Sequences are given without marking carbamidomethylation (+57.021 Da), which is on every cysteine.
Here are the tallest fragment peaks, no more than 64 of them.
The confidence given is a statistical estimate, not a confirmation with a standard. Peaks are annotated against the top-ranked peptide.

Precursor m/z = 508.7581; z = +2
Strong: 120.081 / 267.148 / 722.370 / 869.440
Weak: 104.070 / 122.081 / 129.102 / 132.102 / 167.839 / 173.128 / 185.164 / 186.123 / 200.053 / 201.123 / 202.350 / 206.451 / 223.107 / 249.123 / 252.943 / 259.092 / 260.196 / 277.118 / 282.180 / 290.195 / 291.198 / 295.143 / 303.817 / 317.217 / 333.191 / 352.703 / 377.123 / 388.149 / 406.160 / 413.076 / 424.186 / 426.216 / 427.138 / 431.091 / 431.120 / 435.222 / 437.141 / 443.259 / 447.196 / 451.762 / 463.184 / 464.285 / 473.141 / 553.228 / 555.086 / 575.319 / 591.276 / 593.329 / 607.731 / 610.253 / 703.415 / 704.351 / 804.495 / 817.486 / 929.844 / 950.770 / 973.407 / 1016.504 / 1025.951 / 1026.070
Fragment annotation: 120.081 F immonium, 722.370 y6, 267.148 a2, 869.440 y7, 464.285 y4, 295.143 b2, 593.329 y5, 186.123 int(GK), 317.217 y3, 333.191 int(FGK), 260.196 y2, 406.160 int(FEE), 1016.504 parent, 277.118 int(FE), 575.319 y5-H2O, 259.092 int(EE), 553.228 b4, 388.149 int(FEE-H2O), 424.186 b3, 132.102 y1, 249.123 int(FE-CO), 426.216 y7-H2O 2+, 435.222 y7 2+, 463.184 int(EEFG)
Match: FFEEFGKL - 0.99
Modified residues: none
Precursor error: +0.2 ppm
Precursor neutral mass: 1015.502 Da
Order not shown by the fragments: none

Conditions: Material from Homo sapiens was analysed. Prep note: protease digestion skipped. What were the spectra measured on? Orbitrap Fusion Lumos.